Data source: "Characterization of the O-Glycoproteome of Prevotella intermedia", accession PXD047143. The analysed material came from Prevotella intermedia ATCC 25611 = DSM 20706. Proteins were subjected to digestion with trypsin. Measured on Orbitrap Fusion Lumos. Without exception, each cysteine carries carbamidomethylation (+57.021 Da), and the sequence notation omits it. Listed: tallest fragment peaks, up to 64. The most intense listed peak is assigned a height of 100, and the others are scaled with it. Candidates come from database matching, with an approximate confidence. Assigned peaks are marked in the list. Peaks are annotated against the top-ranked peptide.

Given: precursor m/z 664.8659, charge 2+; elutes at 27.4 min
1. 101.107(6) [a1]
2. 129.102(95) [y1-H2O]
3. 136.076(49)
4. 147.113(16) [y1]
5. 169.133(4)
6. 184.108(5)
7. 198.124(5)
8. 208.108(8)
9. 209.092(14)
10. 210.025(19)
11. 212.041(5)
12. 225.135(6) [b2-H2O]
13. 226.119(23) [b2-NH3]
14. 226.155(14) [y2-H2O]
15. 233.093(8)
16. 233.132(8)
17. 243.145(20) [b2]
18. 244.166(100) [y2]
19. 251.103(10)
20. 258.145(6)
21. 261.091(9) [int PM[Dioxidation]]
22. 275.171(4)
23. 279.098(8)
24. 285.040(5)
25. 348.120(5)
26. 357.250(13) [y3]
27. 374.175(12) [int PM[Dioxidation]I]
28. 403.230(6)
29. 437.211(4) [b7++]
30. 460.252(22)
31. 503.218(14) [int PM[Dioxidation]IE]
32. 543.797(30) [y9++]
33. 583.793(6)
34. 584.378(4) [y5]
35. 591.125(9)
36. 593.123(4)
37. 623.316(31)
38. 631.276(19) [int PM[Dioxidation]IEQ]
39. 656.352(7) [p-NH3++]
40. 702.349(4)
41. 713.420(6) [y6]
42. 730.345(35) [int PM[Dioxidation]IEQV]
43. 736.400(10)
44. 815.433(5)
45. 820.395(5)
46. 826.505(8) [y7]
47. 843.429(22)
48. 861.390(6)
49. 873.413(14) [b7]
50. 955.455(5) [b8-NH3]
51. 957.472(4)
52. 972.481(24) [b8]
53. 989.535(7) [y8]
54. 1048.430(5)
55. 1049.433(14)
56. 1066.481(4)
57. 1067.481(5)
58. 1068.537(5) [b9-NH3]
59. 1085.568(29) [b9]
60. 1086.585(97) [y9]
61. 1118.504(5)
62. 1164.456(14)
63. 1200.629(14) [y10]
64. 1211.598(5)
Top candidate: KNPM[Dioxidation]IEQVLPK - 0.90
Mods: dioxidation on M4
Molecular formula: C58H101N15O18S
Mass error: +0.2 ppm
Bonds covered: 10 of 10
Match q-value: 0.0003
Neutral mass: 1327.717 Da